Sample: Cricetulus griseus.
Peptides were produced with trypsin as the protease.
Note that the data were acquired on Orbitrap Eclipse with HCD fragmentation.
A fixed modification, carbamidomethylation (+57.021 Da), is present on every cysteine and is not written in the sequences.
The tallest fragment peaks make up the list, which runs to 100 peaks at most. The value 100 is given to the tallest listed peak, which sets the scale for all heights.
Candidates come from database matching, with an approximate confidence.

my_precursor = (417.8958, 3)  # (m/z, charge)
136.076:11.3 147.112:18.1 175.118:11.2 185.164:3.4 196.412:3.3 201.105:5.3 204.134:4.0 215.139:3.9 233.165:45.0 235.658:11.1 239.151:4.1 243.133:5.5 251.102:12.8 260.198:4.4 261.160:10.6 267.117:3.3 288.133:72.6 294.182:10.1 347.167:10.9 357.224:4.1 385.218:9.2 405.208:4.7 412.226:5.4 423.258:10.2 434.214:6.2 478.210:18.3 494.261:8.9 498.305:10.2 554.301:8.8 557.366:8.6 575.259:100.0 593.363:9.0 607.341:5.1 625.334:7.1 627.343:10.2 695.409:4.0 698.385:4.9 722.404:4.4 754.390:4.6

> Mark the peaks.
ion	m/z
y1	147.11
immonium Y	136.08
b4	498.31
y3	423.26
b5	627.34
b3	385.22
y4	554.30
y5	625.33
precursor-NH3+++	412.23
b6	698.39
y6	754.39
y2	260.20
a3	357.22
b2-NH3	239.15

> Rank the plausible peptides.
  VRELEAMYLK (confident)